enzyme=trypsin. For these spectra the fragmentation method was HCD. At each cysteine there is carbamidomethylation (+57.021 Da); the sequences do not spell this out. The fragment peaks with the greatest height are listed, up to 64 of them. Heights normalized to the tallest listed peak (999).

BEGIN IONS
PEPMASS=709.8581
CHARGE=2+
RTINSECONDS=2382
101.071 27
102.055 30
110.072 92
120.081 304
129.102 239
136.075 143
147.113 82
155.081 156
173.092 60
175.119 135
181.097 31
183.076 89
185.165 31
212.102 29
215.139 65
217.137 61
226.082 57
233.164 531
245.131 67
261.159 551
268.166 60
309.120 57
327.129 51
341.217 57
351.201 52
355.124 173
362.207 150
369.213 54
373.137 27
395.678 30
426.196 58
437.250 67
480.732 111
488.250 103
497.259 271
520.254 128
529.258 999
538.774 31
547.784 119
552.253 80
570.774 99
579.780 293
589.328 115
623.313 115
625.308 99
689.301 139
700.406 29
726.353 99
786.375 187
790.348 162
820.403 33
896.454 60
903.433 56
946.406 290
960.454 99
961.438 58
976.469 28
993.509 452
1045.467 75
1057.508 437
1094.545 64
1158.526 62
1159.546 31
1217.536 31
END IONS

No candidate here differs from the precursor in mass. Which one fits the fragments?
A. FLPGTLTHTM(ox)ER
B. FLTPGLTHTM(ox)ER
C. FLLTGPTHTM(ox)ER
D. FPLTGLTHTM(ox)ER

Pick B, FLTPGLTHTM(ox)ER. Matching the b and y ions to the spectrum gives 8 for A, 12 for B, 8 for C and 9 for D.

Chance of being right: 0.99
Peak annotations:
mz,ion
102.06,Imm-E
110.07,Imm-H
120.08,Imm-F
155.08,int(PG)
175.12,y(1)
215.14,int(LT)
233.16,a(2)
261.16,b(2)
268.17,int(PGL)
362.21,b(3)
369.21,int(LTPG)
395.68,y(6)²⁺
480.73,y(8)²⁺
497.26,y(9)-CH4SO²⁺
520.25,y(9)-H2O²⁺
529.26,y(9)²⁺
547.78,y(10)-CH4SO²⁺
570.77,y(10)-H2O²⁺
579.78,y(10)²⁺
625.31,y(5)-CH4SO
689.30,y(5)
726.35,y(6)-CH4SO
790.35,y(6)
896.45,y(8)-CH4SO
903.43,y(7)
960.45,y(8)
993.51,y(9)-CH4SO
1057.51,y(9)